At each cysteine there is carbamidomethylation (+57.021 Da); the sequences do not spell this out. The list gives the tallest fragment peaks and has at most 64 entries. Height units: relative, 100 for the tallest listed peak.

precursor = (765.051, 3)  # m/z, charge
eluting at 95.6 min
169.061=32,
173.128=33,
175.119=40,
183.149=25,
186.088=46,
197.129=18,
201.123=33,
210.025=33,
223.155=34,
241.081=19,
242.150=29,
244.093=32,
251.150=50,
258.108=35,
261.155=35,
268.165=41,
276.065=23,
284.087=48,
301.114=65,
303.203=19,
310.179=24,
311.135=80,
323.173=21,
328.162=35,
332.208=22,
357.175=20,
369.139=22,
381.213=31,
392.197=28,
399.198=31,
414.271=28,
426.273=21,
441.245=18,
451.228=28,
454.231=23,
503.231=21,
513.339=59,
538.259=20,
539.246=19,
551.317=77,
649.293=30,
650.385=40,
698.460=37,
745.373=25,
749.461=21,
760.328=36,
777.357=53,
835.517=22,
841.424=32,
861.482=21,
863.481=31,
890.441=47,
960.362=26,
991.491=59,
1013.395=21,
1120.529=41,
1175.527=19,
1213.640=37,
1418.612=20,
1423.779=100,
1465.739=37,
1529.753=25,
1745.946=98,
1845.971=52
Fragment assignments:
mz,ion
303.203,y3 +GVK
513.339,y5 +PL
698.460,y7 +GK
835.517,y8 +H
1845.971,y17
186.088,b2 +GQ
301.114,b3 +D
745.373,y13-H2O²⁺
169.061,b2-NH3
284.087,b3-NH3
Rank 1: GQDFPGIADQENWHGKPLGVK - probable, 90%
Elemental formula: C103H153N29O31
Calculated mass: 2292.1287 Da
Matched intensity: 18%
Cleavages seen: 7 of 20
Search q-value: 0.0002
Neutral mass: 2292.131 Da
Stretches of unproven order: G1-Q2, P5-W13, G15-K16, P17-L18, G19-K21

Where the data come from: This sample is of Schistosoma mansoni origin. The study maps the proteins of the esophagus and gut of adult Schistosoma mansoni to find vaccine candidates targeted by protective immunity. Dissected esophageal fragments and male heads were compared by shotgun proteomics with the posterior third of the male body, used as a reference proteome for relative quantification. Digestion of the proteins employed trypsin.